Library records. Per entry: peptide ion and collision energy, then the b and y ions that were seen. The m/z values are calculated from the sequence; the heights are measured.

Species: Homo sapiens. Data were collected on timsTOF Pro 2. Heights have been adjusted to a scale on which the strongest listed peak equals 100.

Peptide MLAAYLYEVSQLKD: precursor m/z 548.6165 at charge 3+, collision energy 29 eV
245.132	42	b_2
262.140	42	y_2
316.169	38	b_3
375.224	36	y_3
387.206	46	b_4
491.248	21	y_8 2+
503.282	50	y_4
550.269	76	b_5
590.314	100	y_5
663.353	70	b_6
689.383	26	y_6
818.425	50	y_7
826.417	20	b_7
981.489	51	y_8
1094.573	31	y_9
1382.702	4	b_12

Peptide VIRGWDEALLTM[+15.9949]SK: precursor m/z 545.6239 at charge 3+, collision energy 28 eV
364.198	57	b_6 2+
381.180	54	y_3
428.719	50	b_7 2+
482.228	25	y_4
595.312	100	y_5
605.295	32	y_10 2+
612.362	39	b_5
701.363	46	b_12 2+
708.396	25	y_6
711.856	36	y_12 2+
727.389	42	b_6
779.433	10	y_7
856.431	38	b_7
927.468	53	b_8
1040.552	35	b_9

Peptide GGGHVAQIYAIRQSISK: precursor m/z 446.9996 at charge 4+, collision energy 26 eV
234.145	17	y_2
309.131	31	b_4
408.199	19	b_5
434.261	23	y_4
442.225	29	b_9 2+
451.775	49	y_8 2+
479.236	24	b_6
533.306	100	y_9 2+
562.320	2	y_5
589.848	31	y_10 2+
607.295	68	b_7
676.365	13	b_13 2+
689.396	28	y_12 2+
718.421	22	y_6
720.379	45	b_8
831.505	22	y_7
902.542	28	y_8
1065.605	32	y_9

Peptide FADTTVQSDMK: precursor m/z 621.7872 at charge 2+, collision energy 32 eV
219.113	71	b_2
278.153	50	y_2
334.140	68	b_3
393.180	100	y_3
435.187	88	b_4
480.212	59	y_4
536.235	57	b_5
608.271	50	y_5
635.304	34	b_6
707.339	45	y_6
763.362	8	b_7
808.387	71	y_7
909.435	64	y_8
1024.462	85	y_9
1095.499	55	y_10